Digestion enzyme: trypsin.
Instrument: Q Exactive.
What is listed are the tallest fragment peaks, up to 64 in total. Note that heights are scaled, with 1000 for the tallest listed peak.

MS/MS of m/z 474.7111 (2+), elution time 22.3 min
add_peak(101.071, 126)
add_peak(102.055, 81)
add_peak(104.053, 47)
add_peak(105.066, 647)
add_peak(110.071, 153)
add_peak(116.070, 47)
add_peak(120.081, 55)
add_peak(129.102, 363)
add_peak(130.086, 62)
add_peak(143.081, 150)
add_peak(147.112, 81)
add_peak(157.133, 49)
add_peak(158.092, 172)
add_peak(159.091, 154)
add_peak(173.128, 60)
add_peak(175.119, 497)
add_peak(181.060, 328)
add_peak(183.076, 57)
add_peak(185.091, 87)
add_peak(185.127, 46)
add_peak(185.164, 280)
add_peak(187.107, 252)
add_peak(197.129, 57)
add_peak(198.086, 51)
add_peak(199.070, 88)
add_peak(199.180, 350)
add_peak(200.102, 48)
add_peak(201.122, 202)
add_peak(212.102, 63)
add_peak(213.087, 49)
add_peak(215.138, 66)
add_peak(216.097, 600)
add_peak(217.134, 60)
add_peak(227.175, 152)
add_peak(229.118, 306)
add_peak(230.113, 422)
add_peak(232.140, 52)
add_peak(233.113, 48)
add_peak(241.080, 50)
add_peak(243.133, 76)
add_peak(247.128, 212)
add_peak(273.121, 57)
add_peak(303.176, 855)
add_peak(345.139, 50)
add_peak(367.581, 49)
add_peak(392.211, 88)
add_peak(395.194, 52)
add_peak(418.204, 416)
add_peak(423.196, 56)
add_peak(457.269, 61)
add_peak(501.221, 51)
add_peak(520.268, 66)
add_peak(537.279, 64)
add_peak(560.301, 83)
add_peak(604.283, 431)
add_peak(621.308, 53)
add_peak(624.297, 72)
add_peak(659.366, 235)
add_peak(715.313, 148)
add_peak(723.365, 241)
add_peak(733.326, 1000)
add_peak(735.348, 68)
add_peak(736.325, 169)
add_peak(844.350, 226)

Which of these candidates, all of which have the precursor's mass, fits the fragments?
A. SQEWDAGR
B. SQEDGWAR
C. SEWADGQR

A, that is, SQEWDAGR.

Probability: 0.99
Fragment ions:
y1 175.12
y2 232.14
y3 303.18
y4 418.20
y5 604.28
y6 733.33
b2 216.10
b3 345.14
y1-NH3 158.09
y6-H2O 715.31
y7-NH3 844.35
b2-H2O 198.09
b2-NH3 199.07
Imm-Q 101.07
Imm-E 102.06
Imm-W 159.09